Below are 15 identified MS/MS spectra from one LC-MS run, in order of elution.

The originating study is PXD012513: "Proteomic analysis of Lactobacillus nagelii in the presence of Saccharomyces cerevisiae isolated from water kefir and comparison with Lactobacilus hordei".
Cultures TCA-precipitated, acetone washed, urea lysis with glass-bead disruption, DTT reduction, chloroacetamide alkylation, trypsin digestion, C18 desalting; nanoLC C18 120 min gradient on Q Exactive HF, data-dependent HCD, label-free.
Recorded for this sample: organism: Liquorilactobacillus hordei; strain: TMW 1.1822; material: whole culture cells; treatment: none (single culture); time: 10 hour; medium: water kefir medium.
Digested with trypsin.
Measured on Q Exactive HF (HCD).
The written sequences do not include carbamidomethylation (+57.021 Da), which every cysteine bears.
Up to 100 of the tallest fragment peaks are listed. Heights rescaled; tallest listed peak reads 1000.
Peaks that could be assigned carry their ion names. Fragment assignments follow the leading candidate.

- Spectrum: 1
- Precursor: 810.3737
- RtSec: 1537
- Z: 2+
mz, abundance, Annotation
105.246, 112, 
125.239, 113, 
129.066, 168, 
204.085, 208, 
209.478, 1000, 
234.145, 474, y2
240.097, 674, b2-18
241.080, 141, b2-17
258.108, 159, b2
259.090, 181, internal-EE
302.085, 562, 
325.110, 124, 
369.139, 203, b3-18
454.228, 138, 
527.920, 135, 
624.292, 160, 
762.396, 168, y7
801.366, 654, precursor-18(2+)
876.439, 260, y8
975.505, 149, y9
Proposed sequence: EQEEEVNAEKAESK
Chance of being right: 90%

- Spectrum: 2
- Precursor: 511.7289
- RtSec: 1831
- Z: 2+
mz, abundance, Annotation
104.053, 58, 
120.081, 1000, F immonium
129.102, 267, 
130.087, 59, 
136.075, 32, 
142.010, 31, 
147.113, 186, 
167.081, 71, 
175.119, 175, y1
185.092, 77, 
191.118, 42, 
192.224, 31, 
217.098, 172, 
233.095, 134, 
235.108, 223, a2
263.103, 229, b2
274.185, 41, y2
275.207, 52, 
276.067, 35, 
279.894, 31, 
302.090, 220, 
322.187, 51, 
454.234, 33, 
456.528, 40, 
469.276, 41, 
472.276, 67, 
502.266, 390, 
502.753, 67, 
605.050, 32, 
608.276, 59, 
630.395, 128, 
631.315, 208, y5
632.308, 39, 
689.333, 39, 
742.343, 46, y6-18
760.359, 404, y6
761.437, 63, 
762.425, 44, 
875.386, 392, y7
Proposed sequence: FDEENNVR
Chance of being right: 99%

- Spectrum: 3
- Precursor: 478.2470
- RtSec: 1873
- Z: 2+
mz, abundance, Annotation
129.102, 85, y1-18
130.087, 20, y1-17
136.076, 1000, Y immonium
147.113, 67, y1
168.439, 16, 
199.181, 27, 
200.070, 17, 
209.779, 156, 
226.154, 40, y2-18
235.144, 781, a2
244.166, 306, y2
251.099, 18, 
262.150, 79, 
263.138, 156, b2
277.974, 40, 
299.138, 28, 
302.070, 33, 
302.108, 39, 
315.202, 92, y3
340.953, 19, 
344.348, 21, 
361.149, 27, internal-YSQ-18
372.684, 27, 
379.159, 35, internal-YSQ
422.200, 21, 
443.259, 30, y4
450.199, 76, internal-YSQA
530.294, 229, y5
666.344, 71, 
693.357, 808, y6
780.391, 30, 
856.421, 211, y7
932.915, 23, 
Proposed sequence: VYYSQAPK
Chance of being right: 99%

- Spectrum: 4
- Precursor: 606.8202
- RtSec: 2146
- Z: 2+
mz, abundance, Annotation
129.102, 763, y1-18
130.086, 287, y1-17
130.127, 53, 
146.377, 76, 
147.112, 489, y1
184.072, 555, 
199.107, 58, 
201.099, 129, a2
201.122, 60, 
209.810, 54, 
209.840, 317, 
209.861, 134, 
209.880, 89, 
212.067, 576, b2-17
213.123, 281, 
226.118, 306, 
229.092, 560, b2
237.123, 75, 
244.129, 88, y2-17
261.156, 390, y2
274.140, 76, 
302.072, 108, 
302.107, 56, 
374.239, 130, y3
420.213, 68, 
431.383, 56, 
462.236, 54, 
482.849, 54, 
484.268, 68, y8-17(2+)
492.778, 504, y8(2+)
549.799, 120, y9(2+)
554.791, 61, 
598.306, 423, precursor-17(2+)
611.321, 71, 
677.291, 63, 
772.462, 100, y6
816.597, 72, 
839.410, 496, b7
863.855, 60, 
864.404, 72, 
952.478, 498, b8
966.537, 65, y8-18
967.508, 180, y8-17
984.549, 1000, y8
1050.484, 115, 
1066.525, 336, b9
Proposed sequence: NNPDRLELNK
Chance of being right: 99%

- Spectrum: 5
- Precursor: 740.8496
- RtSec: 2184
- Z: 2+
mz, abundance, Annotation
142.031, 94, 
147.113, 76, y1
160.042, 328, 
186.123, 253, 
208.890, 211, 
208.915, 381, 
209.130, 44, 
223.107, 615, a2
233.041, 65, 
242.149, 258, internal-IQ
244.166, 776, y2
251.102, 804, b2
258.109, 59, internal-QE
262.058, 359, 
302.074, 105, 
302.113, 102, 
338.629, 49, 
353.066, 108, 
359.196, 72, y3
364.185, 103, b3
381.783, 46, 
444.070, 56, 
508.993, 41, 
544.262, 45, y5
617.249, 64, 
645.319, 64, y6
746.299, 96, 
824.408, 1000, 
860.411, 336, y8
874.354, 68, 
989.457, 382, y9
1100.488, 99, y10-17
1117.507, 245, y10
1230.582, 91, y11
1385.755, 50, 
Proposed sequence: SYIQESQTNADPK
Chance of being right: 99%

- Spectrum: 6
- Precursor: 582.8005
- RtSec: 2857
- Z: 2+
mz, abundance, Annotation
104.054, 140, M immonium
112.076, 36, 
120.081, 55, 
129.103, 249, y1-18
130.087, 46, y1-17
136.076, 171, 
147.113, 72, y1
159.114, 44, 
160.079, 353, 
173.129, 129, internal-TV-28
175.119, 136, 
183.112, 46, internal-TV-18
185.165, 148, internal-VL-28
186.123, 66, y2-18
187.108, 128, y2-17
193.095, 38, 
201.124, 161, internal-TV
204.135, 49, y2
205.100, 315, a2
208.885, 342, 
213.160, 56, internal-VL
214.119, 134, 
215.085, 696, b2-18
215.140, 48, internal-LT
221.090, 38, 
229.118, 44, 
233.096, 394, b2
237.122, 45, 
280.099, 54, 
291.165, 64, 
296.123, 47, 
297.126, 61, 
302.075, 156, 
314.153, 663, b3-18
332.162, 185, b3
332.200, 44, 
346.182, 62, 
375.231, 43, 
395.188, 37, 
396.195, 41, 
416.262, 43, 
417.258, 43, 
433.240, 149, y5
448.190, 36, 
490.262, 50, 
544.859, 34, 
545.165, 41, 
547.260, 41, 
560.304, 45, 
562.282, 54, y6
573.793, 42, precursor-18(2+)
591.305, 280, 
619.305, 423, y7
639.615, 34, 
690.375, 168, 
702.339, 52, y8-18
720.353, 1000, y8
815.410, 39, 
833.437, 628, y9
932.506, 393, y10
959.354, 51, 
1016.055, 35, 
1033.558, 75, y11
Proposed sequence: MTVLTGETGAGK
Chance of being right: 99%

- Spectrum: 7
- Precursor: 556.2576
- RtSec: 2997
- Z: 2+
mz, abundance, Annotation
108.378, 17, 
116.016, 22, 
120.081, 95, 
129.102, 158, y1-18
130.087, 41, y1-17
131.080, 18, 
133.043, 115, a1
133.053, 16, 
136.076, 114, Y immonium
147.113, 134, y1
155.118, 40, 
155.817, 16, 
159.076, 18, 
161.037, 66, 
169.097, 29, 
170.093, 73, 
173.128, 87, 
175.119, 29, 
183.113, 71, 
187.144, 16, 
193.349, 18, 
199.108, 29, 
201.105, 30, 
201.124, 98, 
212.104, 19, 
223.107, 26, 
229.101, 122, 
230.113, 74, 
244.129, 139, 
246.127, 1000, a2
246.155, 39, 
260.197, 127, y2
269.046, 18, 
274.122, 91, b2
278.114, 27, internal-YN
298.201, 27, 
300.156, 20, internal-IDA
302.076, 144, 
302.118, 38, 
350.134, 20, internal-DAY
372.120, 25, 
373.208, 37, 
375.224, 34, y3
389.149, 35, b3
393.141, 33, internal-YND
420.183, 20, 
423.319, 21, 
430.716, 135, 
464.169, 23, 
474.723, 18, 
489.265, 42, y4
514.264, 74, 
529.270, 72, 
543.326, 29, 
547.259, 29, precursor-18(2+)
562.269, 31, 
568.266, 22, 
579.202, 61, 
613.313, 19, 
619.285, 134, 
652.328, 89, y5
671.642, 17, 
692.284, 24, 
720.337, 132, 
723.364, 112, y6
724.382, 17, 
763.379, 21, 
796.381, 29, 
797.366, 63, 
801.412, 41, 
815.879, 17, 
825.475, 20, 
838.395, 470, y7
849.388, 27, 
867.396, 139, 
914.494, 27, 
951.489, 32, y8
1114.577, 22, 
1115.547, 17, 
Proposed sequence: CIDAYNDIK
Chance of being right: 99%

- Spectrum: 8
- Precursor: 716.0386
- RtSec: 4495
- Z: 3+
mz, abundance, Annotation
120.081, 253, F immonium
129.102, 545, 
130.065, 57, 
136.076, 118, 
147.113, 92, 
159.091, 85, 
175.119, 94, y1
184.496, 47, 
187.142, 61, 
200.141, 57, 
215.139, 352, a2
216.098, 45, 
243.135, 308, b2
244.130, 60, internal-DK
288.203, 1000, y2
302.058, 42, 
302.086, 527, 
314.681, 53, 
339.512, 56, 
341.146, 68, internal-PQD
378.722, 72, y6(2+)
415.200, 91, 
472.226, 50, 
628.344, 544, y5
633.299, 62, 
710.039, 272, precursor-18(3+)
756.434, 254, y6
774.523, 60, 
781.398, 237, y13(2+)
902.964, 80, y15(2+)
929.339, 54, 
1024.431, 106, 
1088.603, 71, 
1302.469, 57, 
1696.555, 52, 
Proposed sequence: ELVDKFEDAETIKPQDLR
Chance of being right: 90%

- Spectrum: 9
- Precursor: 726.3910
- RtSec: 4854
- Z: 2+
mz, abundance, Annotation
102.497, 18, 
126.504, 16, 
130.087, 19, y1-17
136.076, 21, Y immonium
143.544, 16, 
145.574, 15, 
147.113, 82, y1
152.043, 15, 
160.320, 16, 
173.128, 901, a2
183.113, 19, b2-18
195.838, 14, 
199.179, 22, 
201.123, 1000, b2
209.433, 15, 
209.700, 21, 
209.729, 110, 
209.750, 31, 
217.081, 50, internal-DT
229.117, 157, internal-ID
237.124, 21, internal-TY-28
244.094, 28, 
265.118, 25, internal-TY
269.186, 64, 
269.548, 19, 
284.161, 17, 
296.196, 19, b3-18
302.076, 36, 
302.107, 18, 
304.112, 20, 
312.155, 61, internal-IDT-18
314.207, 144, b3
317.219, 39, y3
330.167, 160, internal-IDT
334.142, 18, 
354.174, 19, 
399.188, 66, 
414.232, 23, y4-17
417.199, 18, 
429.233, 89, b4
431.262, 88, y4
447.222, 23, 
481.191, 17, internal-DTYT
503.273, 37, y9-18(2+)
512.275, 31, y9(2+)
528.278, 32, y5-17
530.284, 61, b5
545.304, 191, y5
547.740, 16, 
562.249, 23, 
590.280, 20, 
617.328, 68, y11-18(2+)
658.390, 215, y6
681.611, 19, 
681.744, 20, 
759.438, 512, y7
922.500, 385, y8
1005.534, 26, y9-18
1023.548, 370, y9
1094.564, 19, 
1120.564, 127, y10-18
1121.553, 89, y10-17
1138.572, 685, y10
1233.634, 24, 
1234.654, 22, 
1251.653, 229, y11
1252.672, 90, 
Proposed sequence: SLIDTYTLNNGIK
Chance of being right: 99%

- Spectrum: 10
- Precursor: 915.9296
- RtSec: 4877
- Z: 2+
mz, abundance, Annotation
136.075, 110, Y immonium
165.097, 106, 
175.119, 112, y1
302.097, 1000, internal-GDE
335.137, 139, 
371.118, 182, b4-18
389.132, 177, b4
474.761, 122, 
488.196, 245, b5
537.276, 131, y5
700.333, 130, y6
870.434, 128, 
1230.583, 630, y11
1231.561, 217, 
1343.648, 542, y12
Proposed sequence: SGDEVISTNDLYGGTFR
Chance of being right: 90%

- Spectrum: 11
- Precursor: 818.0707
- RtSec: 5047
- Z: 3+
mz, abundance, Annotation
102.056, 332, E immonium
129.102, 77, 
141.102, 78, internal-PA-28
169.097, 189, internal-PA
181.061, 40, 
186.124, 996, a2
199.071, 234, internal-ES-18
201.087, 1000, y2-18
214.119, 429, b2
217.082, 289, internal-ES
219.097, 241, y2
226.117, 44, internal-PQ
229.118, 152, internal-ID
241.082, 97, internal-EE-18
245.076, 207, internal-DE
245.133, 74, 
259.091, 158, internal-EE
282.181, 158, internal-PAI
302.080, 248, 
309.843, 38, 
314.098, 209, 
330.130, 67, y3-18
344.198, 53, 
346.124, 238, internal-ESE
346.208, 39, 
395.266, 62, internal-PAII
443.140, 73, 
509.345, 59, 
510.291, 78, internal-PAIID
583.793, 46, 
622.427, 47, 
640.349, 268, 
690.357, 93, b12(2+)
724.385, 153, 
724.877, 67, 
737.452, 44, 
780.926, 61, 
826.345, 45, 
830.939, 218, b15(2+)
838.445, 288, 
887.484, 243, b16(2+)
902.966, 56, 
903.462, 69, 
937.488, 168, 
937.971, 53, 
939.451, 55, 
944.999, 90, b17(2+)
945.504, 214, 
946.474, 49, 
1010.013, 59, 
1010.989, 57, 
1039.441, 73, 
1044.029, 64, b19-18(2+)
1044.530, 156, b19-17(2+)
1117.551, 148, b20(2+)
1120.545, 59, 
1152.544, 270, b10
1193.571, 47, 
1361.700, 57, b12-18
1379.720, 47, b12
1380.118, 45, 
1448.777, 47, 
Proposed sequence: NVPQHQDGYIKVPAIIDESEEA
Chance of being right: 90%

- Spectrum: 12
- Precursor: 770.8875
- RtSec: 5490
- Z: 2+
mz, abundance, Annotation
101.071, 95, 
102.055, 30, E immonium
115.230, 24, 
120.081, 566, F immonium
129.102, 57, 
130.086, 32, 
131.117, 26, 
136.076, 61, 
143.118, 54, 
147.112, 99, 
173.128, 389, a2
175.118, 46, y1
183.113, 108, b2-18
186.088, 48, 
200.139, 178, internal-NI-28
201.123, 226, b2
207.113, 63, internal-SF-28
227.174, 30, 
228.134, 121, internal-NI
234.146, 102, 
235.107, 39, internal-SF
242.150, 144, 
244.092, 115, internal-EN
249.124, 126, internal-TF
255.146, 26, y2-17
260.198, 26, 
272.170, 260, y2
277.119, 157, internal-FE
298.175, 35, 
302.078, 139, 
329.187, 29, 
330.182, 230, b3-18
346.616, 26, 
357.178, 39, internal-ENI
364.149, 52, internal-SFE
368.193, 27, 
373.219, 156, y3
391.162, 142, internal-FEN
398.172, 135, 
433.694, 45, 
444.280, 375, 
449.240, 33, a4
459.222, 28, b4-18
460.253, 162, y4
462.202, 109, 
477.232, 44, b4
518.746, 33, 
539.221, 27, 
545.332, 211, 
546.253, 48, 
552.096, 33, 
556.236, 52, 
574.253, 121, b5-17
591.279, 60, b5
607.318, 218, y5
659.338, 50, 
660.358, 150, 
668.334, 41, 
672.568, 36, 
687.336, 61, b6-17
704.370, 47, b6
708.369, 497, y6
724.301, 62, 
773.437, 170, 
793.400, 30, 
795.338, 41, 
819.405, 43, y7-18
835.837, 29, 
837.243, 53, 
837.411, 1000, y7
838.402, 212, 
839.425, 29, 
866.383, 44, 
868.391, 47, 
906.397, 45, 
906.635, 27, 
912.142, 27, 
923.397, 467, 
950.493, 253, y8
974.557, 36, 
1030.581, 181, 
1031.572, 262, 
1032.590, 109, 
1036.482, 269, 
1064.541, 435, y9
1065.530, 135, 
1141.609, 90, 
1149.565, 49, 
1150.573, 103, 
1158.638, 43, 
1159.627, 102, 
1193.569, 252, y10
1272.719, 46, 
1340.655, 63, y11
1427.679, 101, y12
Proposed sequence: LSFENIETFSTPR
Chance of being right: 99%

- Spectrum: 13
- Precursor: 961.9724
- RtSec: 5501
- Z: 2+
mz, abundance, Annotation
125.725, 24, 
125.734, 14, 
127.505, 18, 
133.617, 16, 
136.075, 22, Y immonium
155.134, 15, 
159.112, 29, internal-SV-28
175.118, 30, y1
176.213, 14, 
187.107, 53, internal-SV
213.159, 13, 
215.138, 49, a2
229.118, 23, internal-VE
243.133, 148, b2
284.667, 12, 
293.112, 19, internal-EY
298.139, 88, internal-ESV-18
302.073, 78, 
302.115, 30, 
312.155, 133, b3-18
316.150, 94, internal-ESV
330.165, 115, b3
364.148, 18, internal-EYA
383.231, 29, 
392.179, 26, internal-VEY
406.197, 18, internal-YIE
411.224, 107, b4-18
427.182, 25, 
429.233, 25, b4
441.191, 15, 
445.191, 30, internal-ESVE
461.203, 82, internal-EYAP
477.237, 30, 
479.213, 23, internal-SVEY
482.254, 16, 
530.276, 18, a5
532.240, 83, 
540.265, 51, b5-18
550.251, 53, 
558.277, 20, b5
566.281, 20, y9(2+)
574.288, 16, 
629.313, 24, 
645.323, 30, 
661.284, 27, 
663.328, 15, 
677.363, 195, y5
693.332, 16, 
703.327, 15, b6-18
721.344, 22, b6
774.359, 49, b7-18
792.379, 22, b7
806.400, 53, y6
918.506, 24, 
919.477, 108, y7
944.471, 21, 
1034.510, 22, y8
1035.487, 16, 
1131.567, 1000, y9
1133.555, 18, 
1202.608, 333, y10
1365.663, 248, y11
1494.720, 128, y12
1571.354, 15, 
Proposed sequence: LESVEYAPDLEPYIER
Chance of being right: 99%

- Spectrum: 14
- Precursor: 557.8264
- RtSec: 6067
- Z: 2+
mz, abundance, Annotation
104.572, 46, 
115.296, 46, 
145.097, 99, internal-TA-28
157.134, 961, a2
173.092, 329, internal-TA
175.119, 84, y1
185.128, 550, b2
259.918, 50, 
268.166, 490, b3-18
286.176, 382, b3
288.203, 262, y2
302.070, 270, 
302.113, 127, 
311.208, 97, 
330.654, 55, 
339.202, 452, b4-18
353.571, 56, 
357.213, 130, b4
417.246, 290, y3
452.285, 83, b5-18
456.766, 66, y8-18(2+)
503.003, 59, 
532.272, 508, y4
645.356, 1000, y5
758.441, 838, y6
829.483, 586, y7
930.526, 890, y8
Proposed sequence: ALTAILDELR
Chance of being right: 99%

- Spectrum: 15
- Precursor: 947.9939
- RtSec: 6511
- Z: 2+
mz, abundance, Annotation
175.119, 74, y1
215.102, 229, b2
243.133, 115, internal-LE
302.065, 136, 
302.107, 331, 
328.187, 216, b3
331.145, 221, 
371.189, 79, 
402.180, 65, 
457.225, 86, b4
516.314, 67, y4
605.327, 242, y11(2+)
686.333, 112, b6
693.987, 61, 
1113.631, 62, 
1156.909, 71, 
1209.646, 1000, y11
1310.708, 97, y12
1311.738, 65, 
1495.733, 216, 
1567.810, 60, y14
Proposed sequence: DVLEQTPPELAADIIDR
Chance of being right: 90%